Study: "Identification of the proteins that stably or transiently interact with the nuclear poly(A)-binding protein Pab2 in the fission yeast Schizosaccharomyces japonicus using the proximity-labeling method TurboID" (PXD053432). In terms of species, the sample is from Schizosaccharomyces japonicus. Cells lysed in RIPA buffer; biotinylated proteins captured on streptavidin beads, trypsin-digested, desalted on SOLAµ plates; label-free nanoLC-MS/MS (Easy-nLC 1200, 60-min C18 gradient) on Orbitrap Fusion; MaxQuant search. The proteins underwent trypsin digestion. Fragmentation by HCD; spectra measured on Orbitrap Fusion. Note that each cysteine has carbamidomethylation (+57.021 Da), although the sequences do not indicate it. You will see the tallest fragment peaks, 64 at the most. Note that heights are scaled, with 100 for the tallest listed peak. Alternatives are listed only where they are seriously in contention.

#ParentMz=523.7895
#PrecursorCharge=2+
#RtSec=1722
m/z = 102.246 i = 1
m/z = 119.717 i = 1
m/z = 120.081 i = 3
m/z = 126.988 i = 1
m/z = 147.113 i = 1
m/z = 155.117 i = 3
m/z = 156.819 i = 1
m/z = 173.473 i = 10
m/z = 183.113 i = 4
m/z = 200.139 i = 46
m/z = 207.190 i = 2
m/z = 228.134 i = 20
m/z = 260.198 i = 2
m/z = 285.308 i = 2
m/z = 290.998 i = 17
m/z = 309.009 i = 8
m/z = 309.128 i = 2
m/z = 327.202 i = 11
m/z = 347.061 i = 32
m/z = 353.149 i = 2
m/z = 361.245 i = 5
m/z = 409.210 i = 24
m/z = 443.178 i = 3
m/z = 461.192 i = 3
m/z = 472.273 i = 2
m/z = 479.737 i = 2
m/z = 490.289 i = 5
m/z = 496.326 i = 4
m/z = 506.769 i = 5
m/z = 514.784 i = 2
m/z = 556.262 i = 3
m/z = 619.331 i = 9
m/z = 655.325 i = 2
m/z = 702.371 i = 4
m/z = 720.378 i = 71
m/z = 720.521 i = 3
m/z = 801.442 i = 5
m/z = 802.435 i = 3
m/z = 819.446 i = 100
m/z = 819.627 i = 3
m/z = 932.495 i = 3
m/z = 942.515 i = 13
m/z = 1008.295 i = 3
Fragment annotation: {"147.113": "y1", "260.198": "y2", "361.245": "y3", "490.289": "y4", "619.331": "y5", "720.378": "y6", "819.446": "y7", "228.134": "b2", "327.202": "b3", "472.273": "y4-H2O", "702.371": "y6-H2O", "801.442": "y7-H2O", "200.139": "a2", "514.784": "p-H2O++", "461.192": "internal TEET"}
Shortlist:
1. NLVTEETIK (confidence 99%)
PTMs: none; Chemical formula: C45H79N11O17; Monoisotopic mass: 1045.5655 Da; Precursor mass error: -1.0 ppm; Backbone bonds with an ion: 7 of 8; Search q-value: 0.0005; Taxon: Schizosaccharomyces japonicus; Observed mass: 1045.564 Da; Stretches of unproven order: N1-L2